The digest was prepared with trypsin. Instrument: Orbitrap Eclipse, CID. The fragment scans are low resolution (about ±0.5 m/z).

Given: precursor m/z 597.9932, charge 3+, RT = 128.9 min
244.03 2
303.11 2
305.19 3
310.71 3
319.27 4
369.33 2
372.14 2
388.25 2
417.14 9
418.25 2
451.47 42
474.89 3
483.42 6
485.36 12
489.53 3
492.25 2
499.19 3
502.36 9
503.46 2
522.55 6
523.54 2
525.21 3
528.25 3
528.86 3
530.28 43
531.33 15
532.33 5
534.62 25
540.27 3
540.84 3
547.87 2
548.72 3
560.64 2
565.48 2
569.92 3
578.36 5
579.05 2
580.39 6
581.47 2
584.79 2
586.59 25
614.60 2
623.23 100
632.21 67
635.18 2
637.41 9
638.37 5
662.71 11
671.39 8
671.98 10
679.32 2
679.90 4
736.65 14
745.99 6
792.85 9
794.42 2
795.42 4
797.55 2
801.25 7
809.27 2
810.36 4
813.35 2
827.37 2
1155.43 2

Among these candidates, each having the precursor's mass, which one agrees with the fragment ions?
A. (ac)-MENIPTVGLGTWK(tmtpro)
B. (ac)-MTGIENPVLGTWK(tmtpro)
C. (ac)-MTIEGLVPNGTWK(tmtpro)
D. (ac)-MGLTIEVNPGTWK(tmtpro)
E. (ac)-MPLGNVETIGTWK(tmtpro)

The peptide is (ac)-MENIPTVGLGTWK(tmtpro) (A).

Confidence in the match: 0.99
Peaks accounted for:
b2+ 303.11
y2++ 319.27
b3+ 417.14
b3+ iso1 418.25
y1+ 451.47
y6++ 483.42
a4+ 502.36
b4+ 530.28
b4+ iso1 531.33
b11++ 578.36
y9++ 632.21
y2+ 637.41
y2+ iso1 638.37
b12++ 671.39
y11-H2O++ 736.65
y4+ 795.42
b7+ 827.37